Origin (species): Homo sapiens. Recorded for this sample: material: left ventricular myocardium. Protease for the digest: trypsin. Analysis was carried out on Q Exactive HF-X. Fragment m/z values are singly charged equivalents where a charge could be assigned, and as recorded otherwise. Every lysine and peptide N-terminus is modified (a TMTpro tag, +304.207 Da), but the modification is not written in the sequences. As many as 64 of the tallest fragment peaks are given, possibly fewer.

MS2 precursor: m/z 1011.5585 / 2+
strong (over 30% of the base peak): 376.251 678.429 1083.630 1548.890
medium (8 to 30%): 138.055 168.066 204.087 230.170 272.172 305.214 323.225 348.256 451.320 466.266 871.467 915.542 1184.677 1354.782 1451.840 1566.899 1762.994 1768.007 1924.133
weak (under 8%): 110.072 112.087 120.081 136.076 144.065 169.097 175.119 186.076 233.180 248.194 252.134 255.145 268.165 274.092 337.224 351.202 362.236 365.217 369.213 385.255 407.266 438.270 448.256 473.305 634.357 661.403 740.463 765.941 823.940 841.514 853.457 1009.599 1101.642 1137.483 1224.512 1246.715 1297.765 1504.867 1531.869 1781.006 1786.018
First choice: APPGLTPAPAS[Phospho]PPVLPR
Certainty: high
Theoretical neutral mass: 2021.1036 Da | Mass error: -0.5 ppm | Bonds covered: 9 of 16 | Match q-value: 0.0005 | Protein match: Apical junction component 1 homolog (AJM1, C9J069) | Residues: 99-115 | Species: Homo sapiens | Measured neutral mass: 2021.102 Da
Peak labels: 112.087 is imm R-NH3; 169.097 is PA internal; 175.119 is y1; 252.134 is PPG internal; 255.145 is y2-NH3; 268.165 is PGL internal; 272.172 is y2; 305.214 is intact tag; 348.256 is a1; 365.217 is PPGL internal; 369.213 is PGLT internal; 376.251 is b1; 385.255 is y3; 407.266 is PPVL internal; 466.266 is PPGLT internal; 473.305 is b2; 661.403 is y6-NH3; 678.429 is y6; 740.463 is b5; 823.940 is y16++; 841.514 is b6; 915.542 is y9-H3PO4; 1009.599 is b8; 1083.630 is y11-H3PO4; 1184.677 is y12-H3PO4; 1246.715 is b11-H3PO4; 1297.765 is y13-H3PO4; 1354.782 is y14-H3PO4; 1451.840 is y15-H3PO4; 1548.890 is y16-H3PO4